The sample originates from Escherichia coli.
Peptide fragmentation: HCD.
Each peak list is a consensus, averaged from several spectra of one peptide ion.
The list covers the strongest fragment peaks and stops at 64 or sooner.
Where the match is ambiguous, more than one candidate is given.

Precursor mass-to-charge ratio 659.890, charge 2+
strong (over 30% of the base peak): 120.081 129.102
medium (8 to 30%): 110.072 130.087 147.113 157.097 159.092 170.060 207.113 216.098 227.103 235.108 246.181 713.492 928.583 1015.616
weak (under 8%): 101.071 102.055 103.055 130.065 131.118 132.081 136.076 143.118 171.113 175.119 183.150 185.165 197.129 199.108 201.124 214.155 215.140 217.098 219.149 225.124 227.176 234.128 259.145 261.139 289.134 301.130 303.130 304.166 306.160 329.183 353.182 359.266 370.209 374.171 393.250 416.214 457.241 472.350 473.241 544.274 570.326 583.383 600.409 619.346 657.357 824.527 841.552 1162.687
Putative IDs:
1. GVFSSQLQLLVK [99%]
Modifications: none | Chemical formula: C61H103N15O17 | Cleavages seen: 10 of 11 | Protein: Protein YdgA (ydgA, P77804) | Taxon: Escherichia coli | Order not shown by the fragments: G1-V2
Interpreted peaks: 120.081 -> immonium F | 129.102 -> a2 | 147.113 -> y1 | 1015.616 -> y9 | 130.087 -> y1-17 | 246.181 -> y2 | 157.097 -> b2 | 928.583 -> y8 | 207.113 -> internal-FS-28 | 713.492 -> y6 | 235.108 -> internal-FS | 216.098 -> internal-SQ | 472.350 -> y4 | 600.409 -> y5 | 359.266 -> y3 | 101.071 -> immonium Q | 1162.687 -> y10 | 304.166 -> b3 | 841.552 -> y7 | 217.098 -> internal-FS-18 | 416.214 -> internal-SSQL | 303.130 -> internal-SSQ | 457.241 -> internal-SQLQ | 329.183 -> internal-SQL | 370.209 -> internal-QLQ | 824.527 -> y7-17 | 583.383 -> y5-17 | 227.176 -> internal-LL